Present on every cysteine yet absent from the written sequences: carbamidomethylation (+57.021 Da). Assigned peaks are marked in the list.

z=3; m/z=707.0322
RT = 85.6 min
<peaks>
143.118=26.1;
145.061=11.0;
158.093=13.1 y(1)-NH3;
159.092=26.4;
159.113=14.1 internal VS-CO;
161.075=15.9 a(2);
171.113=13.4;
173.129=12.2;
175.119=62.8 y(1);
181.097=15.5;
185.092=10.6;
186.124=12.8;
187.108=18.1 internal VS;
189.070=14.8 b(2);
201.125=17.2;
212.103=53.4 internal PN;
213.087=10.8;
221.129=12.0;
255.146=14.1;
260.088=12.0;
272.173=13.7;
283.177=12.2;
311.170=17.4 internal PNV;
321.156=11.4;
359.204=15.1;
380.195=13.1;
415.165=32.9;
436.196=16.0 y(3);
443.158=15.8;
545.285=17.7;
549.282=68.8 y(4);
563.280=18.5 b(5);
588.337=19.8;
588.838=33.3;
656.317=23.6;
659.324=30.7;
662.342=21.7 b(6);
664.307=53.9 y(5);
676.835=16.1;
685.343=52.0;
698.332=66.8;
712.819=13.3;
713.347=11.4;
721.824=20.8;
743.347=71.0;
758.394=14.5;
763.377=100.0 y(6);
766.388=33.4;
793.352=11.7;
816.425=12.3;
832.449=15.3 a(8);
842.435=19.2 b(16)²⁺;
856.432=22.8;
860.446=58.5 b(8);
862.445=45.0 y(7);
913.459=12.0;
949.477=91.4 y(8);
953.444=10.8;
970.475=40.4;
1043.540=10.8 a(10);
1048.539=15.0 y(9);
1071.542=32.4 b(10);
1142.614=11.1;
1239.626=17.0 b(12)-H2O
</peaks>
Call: GMAFRVPTPNVSVVDLTCR
Confidence in the match: firm
Mass error: +1.6 ppm; Matched intensity: 48%; Backbone bonds with an ion: 12 of 18; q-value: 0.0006; Neutral mass: 2118.075 Da; Specificity: one end was not made by the enzyme; Order not shown by the fragments: G1-M2, A3-R5, P7-T8, P9-N10, T17-C18

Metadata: Species sampled: Equus caballus. For digestion, trypsin was used. Fragmentation mode: HCD.